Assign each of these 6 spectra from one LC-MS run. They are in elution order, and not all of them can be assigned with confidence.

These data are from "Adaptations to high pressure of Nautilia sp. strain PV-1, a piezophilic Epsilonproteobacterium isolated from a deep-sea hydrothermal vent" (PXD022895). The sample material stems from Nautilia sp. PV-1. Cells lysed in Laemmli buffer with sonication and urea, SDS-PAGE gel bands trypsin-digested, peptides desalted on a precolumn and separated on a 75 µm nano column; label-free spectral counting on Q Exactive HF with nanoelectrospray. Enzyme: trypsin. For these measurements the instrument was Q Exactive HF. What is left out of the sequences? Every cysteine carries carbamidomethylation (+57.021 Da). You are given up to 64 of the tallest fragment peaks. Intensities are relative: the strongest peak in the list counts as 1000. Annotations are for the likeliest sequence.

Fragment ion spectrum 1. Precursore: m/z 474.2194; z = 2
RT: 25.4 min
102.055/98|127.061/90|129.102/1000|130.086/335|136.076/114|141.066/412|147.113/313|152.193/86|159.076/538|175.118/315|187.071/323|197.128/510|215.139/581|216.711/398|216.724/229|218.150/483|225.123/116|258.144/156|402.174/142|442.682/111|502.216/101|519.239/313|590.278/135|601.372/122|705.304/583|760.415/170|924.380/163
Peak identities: nothing assigned
Peptide: none found

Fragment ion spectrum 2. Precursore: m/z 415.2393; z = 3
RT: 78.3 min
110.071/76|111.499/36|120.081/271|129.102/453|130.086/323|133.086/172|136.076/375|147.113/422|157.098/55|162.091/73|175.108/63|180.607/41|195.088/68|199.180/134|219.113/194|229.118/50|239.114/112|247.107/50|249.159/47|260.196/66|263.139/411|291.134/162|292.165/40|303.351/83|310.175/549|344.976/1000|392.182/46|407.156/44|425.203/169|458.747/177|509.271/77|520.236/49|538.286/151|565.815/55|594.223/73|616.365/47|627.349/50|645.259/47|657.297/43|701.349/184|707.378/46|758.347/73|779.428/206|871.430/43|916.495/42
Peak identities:
| m/z | ion |
|---|---|
| 129.102 | y1-H2O |
| 147.113 | y1 |
| 136.076 | imm(Y) |
| 130.086 | y1-NH3 |
| 779.428 | y6 |
| 458.747 | y7(2+) |
| 199.180 | a2 |
| 509.271 | y8(2+) |
| 110.071 | imm(H) |
| 260.196 | y2 |
| 565.815 | y9(2+) |
| 520.236 | int YENI |
| 616.365 | y5 |
| 407.156 | int YEN |
| 871.430 | b7 |
| 916.495 | y7 |
Peptide: ILTHYENIIK, 99%
Mass error: -0.9 ppm | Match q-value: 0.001

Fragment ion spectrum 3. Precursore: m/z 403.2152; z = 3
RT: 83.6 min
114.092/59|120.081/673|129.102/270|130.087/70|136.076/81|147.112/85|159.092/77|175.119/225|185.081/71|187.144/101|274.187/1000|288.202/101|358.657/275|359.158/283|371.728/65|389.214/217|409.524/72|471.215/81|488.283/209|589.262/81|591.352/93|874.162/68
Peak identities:
| m/z | ion |
|---|---|
| 274.187 | y2 |
| 120.081 | imm(F) |
| 359.158 | b3 |
| 175.119 | y1 |
| 389.214 | y3 |
| 488.283 | y4 |
| 589.262 | b5-H2O |
Peptide: DKDFTIVDVR, 95%
Mass error: -0.6 ppm | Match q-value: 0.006

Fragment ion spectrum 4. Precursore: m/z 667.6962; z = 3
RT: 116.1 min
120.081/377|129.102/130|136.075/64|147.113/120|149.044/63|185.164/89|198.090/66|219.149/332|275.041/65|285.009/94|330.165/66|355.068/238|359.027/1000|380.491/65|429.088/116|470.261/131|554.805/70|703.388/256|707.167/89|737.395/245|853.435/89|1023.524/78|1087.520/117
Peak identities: nothing assigned
Peptide: not identified

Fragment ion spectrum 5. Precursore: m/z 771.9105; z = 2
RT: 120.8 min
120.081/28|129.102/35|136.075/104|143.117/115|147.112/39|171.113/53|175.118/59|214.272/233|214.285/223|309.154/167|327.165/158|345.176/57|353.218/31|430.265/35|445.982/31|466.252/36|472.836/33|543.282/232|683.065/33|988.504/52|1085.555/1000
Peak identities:
| m/z | ion |
|---|---|
| 1085.555 | y11 |
| 543.282 | y11(2+) |
| 327.165 | b4-H2O |
| 143.117 | a2 |
| 175.118 | y1 |
| 345.176 | b4 |
| 171.113 | b2 |
| 988.504 | y10 |
Peptide: GLSSIPGAGAEILSDR, 90%
Mass error: +1.0 ppm | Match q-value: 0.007

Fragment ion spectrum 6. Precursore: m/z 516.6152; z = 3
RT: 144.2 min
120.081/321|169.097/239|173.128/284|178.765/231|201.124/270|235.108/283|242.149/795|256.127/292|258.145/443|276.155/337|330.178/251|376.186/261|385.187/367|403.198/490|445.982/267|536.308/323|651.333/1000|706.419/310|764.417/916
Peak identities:
| m/z | ion |
|---|---|
| 651.333 | y5 |
| 764.417 | y6 |
| 242.149 | b2 |
| 258.145 | y2-H2O |
| 276.155 | y2 |
| 536.308 | y4 |
| 120.081 | imm(F) |
| 173.128 | int TV-CO |
| 201.124 | int TV |
| 376.186 | int IDF |
Peptide: IQTVQDVIDFIEK, 90%
Mass error: -0.3 ppm | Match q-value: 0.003